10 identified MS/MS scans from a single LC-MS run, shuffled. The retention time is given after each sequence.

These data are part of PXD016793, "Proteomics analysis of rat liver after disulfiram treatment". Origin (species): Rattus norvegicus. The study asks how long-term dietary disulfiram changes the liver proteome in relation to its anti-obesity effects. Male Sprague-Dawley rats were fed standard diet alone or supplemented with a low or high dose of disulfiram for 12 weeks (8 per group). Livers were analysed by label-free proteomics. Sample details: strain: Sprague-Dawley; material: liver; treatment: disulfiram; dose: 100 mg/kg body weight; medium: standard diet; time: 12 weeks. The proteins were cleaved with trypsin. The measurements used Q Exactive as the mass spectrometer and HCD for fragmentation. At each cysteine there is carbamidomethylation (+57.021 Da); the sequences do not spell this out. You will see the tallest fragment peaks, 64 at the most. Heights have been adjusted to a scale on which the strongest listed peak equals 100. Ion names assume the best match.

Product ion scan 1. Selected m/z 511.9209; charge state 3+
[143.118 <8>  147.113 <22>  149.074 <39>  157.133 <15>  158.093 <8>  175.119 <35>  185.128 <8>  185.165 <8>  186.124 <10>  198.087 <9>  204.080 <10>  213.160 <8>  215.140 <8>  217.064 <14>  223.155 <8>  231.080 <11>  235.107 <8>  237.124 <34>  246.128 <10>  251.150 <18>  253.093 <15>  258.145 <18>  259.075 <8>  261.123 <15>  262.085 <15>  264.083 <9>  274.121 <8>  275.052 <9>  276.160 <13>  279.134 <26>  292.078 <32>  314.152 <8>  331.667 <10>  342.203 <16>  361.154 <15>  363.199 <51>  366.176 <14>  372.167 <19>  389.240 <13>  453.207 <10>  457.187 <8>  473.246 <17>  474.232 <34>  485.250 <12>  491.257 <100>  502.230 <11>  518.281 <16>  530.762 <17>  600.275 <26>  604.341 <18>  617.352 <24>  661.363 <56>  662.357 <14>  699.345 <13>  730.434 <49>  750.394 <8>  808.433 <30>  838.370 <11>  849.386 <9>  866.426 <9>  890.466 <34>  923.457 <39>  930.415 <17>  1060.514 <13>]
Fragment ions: y1-NH3 158.093, y1 175.119, internal VL-CO 185.165, b2-CH4SO 198.087, internal VL 213.160, internal LH-CO 223.155, y4-H2O^2 237.124, internal LH 251.150, internal HD 253.093, b2 262.085, b3 361.154, y3 363.199, internal LHD 366.176, y4-H2O 473.246, y4 491.257, y9^2 530.762, y5 604.341, y6 661.363, y7 808.433, y8 923.457, b8 930.415, y9 1060.514
Match: M[Oxidation]NVLHDFGIQSTR
How sure: 0.99
Competing matches: none
Likely co-fragmented peptide: MCLVEIEK, 2+, precursor 511.26. Ions: y1 147.113, b2 292.078, y3 389.240, y4 518.281, y5 617.352, y6 730.434, y7 890.466
tR = 80.9 min

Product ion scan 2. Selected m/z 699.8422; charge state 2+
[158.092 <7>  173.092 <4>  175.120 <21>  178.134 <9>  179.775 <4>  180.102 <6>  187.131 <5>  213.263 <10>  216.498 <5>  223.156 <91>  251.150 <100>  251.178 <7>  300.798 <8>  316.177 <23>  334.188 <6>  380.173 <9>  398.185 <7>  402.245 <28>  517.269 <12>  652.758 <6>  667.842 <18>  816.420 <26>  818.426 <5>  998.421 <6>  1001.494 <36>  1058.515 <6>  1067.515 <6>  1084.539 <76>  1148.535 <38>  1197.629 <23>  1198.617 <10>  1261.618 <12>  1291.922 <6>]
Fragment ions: y1-NH3 158.092, y1 175.120, a2 223.156, b2 251.150, b3-CH4SO 334.188, b3-H2O 380.173, b3 398.185, y3 402.245, y4 517.269, prec-CH4SO^2 667.842, y7 816.420, y9 1001.494, y10-CH4SO 1084.539, y10 1148.535, y11 1261.618
Match: HLM[Oxidation]GQGLEDLNR
How sure: 0.99
Competing matches: none
tR = 54.2 min

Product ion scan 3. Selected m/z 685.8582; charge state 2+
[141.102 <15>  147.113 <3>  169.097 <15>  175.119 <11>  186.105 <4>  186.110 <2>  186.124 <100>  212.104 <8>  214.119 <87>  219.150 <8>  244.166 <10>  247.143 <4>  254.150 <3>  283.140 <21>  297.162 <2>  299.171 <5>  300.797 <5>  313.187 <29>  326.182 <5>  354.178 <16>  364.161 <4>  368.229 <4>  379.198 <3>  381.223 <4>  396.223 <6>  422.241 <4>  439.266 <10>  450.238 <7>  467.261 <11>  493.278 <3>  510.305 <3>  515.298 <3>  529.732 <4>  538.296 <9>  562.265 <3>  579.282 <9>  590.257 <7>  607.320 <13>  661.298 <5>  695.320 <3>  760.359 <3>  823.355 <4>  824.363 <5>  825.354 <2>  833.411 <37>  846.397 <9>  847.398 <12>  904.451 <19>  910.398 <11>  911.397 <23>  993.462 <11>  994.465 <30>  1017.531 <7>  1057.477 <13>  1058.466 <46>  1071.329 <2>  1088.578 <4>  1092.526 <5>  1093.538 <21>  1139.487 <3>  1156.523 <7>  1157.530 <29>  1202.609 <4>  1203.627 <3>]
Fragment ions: a2 141.102, y1 147.113, b2 169.097, y2 244.166, b3 283.140, internal NAL 299.171, a4 326.182, b4 354.178, internal PEH 364.161, y3 381.223, internal PNAL 396.223, a5 439.266, b5-NH3 450.238, b5 467.261, a6 510.305, b6 538.296, internal PEPEH 590.257, y5 607.320, y7 833.411, y8 904.451, y9 1017.531, y10 1088.578, y11 1202.609
Match: APNALAPEPEHPK
How sure: 0.99
Competing matches: none
tR = 45.0 min

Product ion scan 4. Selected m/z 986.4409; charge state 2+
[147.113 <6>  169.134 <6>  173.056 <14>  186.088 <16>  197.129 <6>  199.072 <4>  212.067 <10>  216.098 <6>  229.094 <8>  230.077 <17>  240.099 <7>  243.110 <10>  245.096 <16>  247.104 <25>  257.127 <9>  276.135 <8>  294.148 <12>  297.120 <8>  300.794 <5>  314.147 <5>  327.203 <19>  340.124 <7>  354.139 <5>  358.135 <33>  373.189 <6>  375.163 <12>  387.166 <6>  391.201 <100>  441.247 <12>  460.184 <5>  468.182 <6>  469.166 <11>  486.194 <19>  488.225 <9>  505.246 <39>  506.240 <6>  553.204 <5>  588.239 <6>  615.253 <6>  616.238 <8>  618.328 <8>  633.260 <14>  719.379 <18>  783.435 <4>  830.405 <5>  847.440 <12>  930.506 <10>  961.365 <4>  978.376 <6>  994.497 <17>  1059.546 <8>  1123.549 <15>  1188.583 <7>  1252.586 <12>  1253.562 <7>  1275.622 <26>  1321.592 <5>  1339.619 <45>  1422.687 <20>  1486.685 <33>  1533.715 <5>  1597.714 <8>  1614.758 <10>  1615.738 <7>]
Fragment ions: y1 147.113, b2 173.056, internal GQ 186.088, b3-H2O 212.067, b3 230.077, internal GGQ 243.110, internal PM[Oxidation] 245.096, internal QQ 257.127, y2-H2O 276.135, y2 294.148, internal GQQ 314.147, y3-CH4SO 327.203, b4-H2O 340.124, b4 358.135, y3-H2O 373.189, y3 391.201, y4-CH4SO 441.247, b5-H2O 468.182, b5-NH3 469.166, b5 486.194, y4 505.246, b6-H2O 615.253, b6-NH3 616.238, y5 618.328, b6 633.260, y6 719.379, y7-CH4SO 783.435, y7-NH3 830.405, y7 847.440, y8-CH4SO 930.506, b9 978.376, y8 994.497, y9-CH4SO 1059.546, y9 1123.549, y10-CH4SO 1188.583, y10 1252.586, y11-CH4SO 1275.622, y11 1339.619, y12-CH4SO 1422.687, y12 1486.685, y13-NH3 1597.714, y13 1614.758
Match: DGGQQFSEEFQTLNPM[Oxidation]K
How sure: 0.99
Competing matches: none
tR = 100.8 min

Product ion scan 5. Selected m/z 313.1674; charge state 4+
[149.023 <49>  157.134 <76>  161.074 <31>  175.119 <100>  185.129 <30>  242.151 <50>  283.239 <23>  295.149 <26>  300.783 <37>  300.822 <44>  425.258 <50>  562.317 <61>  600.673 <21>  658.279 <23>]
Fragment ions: a2 157.134, y1 175.119, b2 185.129, b3 242.151, y2-NH3 295.149, y3 425.258, y4 562.317
Match: ALGMDTVHIHR
How sure: 0.99
Competing matches: none
tR = 58.9 min

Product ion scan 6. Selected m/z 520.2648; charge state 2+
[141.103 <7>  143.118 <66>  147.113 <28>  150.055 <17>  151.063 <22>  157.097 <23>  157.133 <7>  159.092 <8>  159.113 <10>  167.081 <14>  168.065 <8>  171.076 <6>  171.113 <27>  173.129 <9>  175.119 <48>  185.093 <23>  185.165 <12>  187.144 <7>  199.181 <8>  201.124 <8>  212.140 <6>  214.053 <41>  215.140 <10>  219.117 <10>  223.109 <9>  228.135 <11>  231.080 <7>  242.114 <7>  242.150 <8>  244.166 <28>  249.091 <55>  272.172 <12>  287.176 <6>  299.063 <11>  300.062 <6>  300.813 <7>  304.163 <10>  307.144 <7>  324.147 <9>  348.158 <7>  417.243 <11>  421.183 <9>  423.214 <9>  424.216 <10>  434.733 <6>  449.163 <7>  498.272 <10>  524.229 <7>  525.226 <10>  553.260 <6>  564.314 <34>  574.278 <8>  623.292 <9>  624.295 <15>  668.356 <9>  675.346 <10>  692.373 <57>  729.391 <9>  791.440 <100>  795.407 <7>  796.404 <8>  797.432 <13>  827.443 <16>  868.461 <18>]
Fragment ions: y1 175.119, b2-CH4SO 185.093, b2-H2O 231.080, b2 249.091, y2 304.163, b3 348.158, y3 417.243, y4 564.314, b5 623.292, y5-NH3 675.346, y5 692.373, y6 791.440
Match: TM[Oxidation]VQFLER
How sure: 0.99
Competing matches: none
tR = 71.0 min

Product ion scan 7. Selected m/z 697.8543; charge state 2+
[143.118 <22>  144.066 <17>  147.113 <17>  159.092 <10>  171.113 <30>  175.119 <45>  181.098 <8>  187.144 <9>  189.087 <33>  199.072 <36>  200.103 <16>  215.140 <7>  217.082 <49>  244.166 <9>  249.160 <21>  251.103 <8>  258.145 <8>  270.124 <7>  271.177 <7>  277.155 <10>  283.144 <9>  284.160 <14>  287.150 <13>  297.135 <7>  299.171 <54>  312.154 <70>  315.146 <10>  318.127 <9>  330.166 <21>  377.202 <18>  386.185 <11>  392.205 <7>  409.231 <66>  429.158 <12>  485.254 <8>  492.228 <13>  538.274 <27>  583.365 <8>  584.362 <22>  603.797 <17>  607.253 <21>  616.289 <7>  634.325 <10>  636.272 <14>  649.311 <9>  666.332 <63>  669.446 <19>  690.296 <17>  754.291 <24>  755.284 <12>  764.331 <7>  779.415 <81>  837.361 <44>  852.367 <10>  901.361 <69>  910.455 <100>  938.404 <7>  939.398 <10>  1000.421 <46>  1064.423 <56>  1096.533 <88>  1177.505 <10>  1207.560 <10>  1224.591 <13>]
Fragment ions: a2 143.118, imm W 159.092, b2 171.113, y1 175.119, internal AQ 200.103, a3 271.177, internal QW-CO 287.150, b3 299.171, internal QW 315.146, internal WM 318.127, internal AQW 386.185, y3-NH3 392.205, y3 409.231, b4 485.254, y4 538.274, y9-H2O^2 603.797, b5 616.289, y5-NH3 649.311, y5 666.332, y6 779.415, y7 910.455, y8 1096.533, y9-NH3 1207.560, y9 1224.591
Match: VAQWMIQEPHR
How sure: 0.99
Competing matches: none
Likely co-fragmented peptide: DTLYFM[Oxidation]DDTEK, 2+, precursor 697.30. Ions: y1 147.113, b2 217.082, b3 330.166, y3 377.202, y4 492.228, y5 607.253, y6 754.291, y7 901.361, y8 1064.423, y9 1177.505
tR = 73.9 min

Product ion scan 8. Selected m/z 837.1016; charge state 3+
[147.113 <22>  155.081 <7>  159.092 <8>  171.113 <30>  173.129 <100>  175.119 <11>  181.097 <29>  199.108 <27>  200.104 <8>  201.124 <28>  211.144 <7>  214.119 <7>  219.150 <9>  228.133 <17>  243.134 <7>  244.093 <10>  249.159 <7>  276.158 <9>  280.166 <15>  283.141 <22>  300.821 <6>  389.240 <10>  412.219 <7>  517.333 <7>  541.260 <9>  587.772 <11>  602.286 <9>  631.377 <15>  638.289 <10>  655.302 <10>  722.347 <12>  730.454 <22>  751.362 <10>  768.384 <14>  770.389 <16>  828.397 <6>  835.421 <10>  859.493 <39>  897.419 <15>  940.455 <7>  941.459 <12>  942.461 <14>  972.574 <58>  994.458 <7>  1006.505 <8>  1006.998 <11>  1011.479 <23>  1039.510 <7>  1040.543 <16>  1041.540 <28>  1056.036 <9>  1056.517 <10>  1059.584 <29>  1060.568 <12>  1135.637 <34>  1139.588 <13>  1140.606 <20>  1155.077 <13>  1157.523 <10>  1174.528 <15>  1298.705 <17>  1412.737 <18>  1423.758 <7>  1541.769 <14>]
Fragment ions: y1 147.113, internal PT-CO 171.113, a2 173.129, internal PT-H2O 181.097, internal PT 199.108, b2 201.124, internal IP 211.144, internal VN 214.119, internal NL 228.133, internal LE 243.134, internal NE 244.093, y2 276.158, b3-H2O 280.166, y3 389.240, internal PTVN 412.219, y4 517.333, internal PTVNE 541.260, y5 631.377, internal PTVNEN 655.302, y6 730.454, y19^3 770.389, y7 859.493, y8 972.574, y16^2 1006.505, y16^2 13C 1006.998, y17^2 1056.036, y9 1135.637, y19^2 1155.077, y10 1298.705, y11 1412.737, y12 1541.769
Match: SIPTVNENLENYYLEVNKLEK
How sure: 0.99
Competing matches: none
tR = 123.7 min

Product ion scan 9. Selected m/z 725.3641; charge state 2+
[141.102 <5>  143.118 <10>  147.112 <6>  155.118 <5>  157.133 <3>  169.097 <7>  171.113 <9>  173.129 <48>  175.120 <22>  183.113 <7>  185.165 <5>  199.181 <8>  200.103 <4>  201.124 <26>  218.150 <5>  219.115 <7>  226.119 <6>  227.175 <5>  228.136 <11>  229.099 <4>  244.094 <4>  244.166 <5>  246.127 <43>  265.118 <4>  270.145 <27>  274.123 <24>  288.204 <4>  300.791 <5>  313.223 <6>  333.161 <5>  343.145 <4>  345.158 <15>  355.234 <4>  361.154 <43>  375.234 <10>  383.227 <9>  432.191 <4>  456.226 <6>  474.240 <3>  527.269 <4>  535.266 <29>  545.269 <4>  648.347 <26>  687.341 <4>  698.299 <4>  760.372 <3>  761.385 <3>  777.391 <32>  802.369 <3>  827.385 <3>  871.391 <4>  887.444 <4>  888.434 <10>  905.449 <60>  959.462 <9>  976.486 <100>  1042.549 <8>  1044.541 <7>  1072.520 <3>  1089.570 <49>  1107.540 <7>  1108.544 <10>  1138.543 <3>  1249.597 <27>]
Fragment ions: a2 173.129, y1 175.120, b2-H2O 183.113, internal AQ 200.103, b2 201.124, internal LC-CO 246.127, internal LC 274.123, y2 288.204, a3 333.161, b3-H2O 343.145, internal CLA 345.158, b3 361.154, y3 375.234, b4-H2O 456.226, b4 474.240, b5-H2O 527.269, y4 535.266, b5 545.269, y5 648.347, y6-NH3 760.372, y6 777.391, b7 802.369, y7-H2O 887.444, y7-NH3 888.434, y7 905.449, y8-NH3 959.462, y8 976.486, y9 1089.570, y10 1249.597
Match: SLCLAQEICSLR
How sure: 0.99
Competing matches: none
tR = 112.1 min

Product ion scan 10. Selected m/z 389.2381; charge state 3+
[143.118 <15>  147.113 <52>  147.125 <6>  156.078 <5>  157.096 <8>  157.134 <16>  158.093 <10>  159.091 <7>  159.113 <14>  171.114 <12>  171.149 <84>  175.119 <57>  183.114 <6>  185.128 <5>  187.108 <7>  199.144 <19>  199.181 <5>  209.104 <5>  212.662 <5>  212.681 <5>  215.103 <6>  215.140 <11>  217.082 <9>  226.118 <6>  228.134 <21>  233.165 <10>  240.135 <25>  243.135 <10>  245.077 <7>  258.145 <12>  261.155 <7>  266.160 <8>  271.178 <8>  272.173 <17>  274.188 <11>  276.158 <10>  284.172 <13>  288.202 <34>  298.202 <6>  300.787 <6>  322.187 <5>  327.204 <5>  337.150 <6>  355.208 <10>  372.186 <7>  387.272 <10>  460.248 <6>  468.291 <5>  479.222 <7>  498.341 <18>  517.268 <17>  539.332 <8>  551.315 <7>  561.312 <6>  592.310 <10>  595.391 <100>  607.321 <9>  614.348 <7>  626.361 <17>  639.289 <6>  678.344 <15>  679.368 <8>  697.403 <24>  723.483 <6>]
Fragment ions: y1-NH3 158.093, a2 171.149, y1 175.119, b2 199.144, y2-NH3 271.178, y2 288.202, y5^2 298.202, y4 498.341, y5 595.391, y6 723.483
Match: VVDEKPPIIR
How sure: 0.98
Competing matches: none
tR = 60.4 min